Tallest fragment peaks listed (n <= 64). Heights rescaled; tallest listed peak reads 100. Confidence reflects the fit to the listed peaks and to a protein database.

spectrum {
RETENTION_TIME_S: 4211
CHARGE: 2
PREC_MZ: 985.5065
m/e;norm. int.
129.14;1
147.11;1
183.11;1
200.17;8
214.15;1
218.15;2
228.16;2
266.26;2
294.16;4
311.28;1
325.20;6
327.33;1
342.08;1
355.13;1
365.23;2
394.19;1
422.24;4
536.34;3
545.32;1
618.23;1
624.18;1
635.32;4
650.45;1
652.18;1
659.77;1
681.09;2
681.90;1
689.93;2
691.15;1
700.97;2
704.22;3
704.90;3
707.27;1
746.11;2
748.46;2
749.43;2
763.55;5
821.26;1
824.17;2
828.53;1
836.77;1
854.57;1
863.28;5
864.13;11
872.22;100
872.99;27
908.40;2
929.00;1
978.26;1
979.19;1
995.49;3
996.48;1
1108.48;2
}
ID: NLPPVQNVLSSNNNNFAK (prob. 0.99)
Monoisotopic mass: 1969.0017 Da | Error: -1.7 ppm | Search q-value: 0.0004 | Precursor neutral mass: 1968.998 Da
What each peak is: {"y3": 365.23, "y9": 995.49, "y16 2+": 872.22, "b2": 228.16, "b3": 325.20, "b4": 422.24, "b7": 763.55, "y9 M+1": 996.48}

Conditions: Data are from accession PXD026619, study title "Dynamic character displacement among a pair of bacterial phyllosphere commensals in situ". Organisms in this study: Rhizobium sp. Leaf68 and Sphingomonas sp. Leaf257. The protease used was trypsin. Data were collected with HCD fragmentation on Orbitrap Fusion. Low-resolution MS/MS; allow 0.5 m/z on fragment masses.